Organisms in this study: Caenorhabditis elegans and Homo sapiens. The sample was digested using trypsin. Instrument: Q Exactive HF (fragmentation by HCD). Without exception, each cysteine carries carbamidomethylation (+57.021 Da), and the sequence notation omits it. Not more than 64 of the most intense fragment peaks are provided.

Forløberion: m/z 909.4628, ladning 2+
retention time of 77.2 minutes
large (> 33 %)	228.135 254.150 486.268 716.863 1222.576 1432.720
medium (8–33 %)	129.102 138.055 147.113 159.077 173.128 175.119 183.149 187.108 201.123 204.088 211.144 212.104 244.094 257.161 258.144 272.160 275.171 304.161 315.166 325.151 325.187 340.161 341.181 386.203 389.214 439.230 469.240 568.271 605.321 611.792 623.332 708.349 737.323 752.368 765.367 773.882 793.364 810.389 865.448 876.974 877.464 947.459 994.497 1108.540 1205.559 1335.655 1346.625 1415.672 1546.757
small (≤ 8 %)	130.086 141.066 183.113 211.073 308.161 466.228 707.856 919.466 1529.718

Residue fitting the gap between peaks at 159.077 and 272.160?
The residue matching the gap of 113.083 is leucine or isoleucine (L/I), residue mass 113.084.

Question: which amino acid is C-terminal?
Lysine, K.

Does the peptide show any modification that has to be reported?
The answer is no.

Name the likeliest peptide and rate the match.
ASINPLNNELEHPNQK
How sure: near certain, 99%

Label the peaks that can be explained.
y1-H2O (129.102), y1-NH3 (130.086), b2-H2O (141.066), y1 (147.113), b2 (159.077), int SI-CO (173.128), int SI-H2O (183.113), int PL-CO (183.149), int SI (201.123), int PL (211.144), int NP (212.104), int IN (228.135), int NE (244.094), b3-H2O (254.150), y2-H2O (257.161), y2-NH3 (258.144), b3 (272.160), y2 (275.171), int SIN (315.166), int INP (325.187), int PNQ (340.161), b4 (386.203), y3 (389.214), int NPLN (439.230), b5-NH3 (466.228), y4-NH3 (469.240), y4 (486.268), int PLNNE (568.271), y10 2+ (611.792), y5 (623.332), y12-H2O 2+ (707.856), y12-NH3 2+ (708.349), y12 2+ (716.863), y6 (752.368), y13-NH3 2+ (765.367), y13 2+ (773.882), y7 (865.448), y8 (994.497), y9 (1108.540), y10-NH3 (1205.559), y10 (1222.576), y11 (1335.655), y12 (1432.720), y13-NH3 (1529.718), y13 (1546.757)

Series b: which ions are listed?
b2, b3 and b4.

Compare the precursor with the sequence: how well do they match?
Calculation gives m/z 909.4607, hence an error of +2.3 ppm.